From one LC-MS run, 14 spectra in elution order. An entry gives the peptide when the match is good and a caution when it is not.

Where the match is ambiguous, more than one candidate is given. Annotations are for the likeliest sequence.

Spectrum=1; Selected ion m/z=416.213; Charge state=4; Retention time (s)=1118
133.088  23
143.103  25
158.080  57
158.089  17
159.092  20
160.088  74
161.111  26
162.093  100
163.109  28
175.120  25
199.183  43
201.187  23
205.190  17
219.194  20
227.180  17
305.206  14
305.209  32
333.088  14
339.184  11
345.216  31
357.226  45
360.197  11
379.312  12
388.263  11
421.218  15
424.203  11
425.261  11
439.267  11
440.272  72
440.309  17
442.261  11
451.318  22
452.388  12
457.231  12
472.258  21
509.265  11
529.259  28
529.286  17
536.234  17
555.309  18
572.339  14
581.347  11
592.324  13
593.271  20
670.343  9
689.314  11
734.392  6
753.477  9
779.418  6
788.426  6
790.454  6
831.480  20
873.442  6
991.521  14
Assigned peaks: none
Top candidate: no peptide assigned

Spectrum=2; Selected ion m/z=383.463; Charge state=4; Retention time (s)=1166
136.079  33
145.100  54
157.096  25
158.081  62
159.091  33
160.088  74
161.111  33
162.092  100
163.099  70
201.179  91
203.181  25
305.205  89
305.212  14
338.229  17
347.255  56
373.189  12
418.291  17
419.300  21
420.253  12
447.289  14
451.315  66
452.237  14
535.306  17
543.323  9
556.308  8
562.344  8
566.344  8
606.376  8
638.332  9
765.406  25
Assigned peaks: none
Top candidate: none found

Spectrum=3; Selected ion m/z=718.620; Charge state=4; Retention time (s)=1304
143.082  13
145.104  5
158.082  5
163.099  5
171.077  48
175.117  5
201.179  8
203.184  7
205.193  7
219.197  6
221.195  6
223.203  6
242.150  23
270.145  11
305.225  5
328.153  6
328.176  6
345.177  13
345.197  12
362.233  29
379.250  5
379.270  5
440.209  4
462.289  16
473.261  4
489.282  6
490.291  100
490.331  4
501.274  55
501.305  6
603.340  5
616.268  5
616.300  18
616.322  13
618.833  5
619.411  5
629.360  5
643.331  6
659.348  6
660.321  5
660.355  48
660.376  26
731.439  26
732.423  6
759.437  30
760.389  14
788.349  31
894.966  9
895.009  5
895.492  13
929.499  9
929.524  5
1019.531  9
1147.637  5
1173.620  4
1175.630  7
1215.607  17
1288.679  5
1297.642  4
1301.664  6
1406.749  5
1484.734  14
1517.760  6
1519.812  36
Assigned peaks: none
Top candidate: no confident match

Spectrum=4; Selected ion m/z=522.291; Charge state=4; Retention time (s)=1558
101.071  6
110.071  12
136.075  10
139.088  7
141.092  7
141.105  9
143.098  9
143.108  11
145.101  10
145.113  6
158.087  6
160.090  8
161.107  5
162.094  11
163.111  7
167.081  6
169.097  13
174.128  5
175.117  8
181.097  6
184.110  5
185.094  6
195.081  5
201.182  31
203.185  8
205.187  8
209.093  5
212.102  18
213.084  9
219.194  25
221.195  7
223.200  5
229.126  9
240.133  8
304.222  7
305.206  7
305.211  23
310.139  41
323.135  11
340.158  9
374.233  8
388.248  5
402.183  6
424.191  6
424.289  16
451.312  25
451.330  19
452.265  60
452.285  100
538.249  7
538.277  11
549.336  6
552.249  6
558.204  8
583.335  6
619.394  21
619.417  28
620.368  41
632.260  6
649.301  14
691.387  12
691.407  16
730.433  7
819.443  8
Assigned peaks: 451.312 -> y1, 619.417 -> y3, 374.233 -> y4 2+, 452.285 -> b1, 549.336 -> b2, 620.368 -> b3, 691.407 -> b4, 730.433 -> y4-NH3, 424.289 -> a1, 240.133 -> int(PAA), 310.139 -> int(PPD), 340.158 -> int(PNQ), 101.071 -> Q immonium, 305.211 -> tag ion
Top candidate: [+304.2054]-FPAAQPPDPNQPAK[+304.2054], 99%
Matched intensity: 39%
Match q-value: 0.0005

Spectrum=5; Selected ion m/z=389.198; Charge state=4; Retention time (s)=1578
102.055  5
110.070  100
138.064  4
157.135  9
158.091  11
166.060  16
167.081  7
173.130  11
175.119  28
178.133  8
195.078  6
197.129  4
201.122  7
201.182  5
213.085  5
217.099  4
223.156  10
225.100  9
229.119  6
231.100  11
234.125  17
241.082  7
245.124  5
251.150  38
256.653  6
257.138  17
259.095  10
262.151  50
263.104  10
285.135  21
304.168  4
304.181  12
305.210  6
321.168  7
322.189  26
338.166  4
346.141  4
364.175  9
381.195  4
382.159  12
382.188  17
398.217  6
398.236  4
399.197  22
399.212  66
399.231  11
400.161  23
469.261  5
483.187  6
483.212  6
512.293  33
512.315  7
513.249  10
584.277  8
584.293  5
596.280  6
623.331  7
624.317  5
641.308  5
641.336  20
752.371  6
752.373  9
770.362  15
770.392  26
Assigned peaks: none
Top candidate: no confident match

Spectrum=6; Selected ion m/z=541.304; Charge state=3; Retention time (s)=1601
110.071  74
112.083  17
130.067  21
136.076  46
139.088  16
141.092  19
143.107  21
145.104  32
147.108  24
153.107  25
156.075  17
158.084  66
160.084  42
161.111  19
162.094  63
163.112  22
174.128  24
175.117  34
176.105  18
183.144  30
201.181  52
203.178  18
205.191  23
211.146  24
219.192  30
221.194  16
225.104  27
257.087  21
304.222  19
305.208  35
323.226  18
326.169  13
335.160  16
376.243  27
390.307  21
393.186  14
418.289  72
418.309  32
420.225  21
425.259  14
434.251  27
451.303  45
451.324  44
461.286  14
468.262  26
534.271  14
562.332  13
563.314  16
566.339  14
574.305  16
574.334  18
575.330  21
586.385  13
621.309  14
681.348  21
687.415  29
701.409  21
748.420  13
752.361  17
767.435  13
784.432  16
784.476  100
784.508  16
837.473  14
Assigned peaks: none
Top candidate: no reliable match

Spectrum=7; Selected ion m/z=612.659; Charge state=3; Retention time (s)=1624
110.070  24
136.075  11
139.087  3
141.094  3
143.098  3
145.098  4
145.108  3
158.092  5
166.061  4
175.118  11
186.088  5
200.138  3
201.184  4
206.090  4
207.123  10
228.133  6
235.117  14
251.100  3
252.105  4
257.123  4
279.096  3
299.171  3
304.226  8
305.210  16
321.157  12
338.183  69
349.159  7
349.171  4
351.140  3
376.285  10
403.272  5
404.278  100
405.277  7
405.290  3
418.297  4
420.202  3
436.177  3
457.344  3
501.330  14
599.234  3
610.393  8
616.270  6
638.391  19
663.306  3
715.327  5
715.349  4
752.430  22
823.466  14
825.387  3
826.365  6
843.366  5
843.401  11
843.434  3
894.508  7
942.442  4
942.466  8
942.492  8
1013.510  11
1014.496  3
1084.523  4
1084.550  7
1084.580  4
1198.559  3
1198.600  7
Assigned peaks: 175.118 -> y1, 338.183 -> y2, 616.270 -> y4, 715.349 -> y5, 843.401 -> y6, 942.466 -> y7, 1013.510 -> y8, 1084.550 -> y9, 1198.600 -> y10, 404.278 -> b1, 501.330 -> b2, 638.391 -> b3, 752.430 -> b4, 823.466 -> b5, 894.508 -> b6, 158.092 -> y1-NH3, 321.157 -> y2-NH3, 436.177 -> y3-NH3, 599.234 -> y4-NH3, 349.171 -> y5-H2O 2+, 825.387 -> y6-H2O, 826.365 -> y6-NH3, 376.285 -> a1, 610.393 -> a3, 186.088 -> int(NA), 200.138 -> int(VQ-CO), 207.123 -> int(PH-CO), 228.133 -> int(VQ), 235.117 -> int(PH), 251.100 -> int(YD-CO), 257.123 -> int(NAA), 279.096 -> int(YD), 299.171 -> int(AVQ), 349.159 -> int(PHN), 110.070 -> H immonium, 136.075 -> Y immonium, 305.210 -> tag ion, 405.277 -> b1 isotope
Top candidate: [+304.2054]-VPHNAAVQVYDYR, 99%
Matched intensity: 83%
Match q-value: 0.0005

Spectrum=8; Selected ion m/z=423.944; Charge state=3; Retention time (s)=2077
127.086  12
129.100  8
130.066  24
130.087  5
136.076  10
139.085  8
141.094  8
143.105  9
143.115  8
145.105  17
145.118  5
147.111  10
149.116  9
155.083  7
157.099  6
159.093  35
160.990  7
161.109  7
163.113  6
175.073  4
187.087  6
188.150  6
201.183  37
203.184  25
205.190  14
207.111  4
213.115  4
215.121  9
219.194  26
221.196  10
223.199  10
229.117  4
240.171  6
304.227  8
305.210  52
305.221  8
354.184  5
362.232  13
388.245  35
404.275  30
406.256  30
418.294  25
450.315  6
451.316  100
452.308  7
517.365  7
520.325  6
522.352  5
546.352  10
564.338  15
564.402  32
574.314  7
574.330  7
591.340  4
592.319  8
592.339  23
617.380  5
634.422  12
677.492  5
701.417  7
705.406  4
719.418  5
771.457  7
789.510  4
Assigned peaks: none
Top candidate: unidentified

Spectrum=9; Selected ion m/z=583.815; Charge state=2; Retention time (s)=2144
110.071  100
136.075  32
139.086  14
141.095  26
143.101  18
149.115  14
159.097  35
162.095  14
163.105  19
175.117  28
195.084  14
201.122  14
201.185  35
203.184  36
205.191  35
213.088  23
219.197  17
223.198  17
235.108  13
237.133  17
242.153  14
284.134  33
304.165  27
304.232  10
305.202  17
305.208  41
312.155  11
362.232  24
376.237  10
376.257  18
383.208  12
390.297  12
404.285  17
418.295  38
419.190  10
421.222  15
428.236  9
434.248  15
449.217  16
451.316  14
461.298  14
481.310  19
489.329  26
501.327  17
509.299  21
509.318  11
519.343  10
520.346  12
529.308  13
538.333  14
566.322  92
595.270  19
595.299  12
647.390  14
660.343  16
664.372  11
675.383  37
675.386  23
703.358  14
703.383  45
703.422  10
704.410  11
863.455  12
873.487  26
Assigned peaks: none
Top candidate: none found

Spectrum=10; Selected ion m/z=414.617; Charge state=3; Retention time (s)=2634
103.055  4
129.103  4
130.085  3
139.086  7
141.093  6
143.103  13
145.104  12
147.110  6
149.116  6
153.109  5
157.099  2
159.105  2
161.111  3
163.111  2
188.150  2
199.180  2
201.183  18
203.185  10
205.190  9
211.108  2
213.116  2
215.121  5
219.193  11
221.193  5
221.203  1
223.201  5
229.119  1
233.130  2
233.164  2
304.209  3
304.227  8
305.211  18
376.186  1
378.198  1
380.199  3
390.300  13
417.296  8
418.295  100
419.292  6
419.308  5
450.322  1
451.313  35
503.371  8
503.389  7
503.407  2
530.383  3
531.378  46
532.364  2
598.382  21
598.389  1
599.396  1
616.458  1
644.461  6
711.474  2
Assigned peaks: none
Top candidate: no reliable match

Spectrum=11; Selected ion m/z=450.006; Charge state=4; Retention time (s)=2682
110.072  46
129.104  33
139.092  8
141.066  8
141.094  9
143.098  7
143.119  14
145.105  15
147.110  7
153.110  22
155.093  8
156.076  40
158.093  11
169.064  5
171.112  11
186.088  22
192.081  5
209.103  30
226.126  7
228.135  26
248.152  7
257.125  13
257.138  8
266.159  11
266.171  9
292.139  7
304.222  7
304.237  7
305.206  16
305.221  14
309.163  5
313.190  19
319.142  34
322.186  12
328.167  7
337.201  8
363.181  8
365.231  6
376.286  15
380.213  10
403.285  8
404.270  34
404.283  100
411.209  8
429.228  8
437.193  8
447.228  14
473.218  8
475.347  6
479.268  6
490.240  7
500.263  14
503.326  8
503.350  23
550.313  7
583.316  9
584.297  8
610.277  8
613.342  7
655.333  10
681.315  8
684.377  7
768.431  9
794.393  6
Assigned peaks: none
Top candidate: unassigned

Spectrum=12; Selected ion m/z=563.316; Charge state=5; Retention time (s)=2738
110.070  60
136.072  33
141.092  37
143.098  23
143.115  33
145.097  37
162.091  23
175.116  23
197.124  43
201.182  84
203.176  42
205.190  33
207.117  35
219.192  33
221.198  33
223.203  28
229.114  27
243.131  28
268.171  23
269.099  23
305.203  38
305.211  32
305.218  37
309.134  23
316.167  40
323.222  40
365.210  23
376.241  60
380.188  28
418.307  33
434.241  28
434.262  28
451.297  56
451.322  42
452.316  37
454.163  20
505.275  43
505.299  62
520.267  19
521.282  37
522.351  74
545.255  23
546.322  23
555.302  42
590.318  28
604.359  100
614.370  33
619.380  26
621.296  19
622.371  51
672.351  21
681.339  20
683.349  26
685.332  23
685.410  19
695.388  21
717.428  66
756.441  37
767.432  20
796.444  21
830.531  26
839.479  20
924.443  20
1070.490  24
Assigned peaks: none
Top candidate: no confident match

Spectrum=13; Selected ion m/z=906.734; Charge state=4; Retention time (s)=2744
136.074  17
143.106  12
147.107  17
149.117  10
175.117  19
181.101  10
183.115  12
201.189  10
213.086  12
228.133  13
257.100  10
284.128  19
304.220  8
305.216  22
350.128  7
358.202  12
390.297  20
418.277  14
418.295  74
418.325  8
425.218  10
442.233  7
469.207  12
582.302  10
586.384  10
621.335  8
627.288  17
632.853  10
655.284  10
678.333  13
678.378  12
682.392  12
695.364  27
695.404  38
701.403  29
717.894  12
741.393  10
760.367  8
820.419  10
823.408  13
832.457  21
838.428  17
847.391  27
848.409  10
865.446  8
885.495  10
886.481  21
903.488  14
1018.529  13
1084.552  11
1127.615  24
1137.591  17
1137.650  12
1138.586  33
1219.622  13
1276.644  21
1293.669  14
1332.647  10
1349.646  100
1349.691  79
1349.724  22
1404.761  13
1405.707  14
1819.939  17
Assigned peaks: 175.117 -> y1, 832.457 -> y6, 903.488 -> y7, 1137.591 -> y9, 1349.646 -> y11, 418.295 -> b1, 586.384 -> b3, 701.403 -> b4, 886.481 -> b6, 1127.615 -> b9, 632.853 -> b10 2+, 682.392 -> b11 2+, 717.894 -> b12 2+, 1332.647 -> y11-NH3, 390.297 -> a1, 655.284 -> int(PDAYAH), 136.074 -> Y immonium
Top candidate: [+304.2054]-IPADQGIAGHVATTGQILNIPDAYAHPLFYR, 90%
Matched intensity: 37%
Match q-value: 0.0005

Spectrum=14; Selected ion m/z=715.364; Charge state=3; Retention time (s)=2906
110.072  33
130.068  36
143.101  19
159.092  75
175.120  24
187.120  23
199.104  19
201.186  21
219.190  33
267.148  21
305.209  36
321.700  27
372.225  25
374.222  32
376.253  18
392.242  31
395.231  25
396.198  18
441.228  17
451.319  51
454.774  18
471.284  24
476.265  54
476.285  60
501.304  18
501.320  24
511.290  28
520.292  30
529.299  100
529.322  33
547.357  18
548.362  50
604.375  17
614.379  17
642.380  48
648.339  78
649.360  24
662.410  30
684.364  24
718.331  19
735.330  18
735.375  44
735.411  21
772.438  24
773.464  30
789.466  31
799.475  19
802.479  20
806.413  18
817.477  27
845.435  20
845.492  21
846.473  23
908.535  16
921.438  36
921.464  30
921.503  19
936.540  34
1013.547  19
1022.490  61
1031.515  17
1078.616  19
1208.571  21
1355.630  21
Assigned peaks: none
Top candidate: no peptide assigned

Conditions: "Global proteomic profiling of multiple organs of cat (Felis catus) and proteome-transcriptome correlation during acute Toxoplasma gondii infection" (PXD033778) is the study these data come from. Sample organism: Felis catus. Conditions of this sample: time: 7 days post-infection. The digesting enzyme was trypsin. Spectrometer: TripleTOF 5600.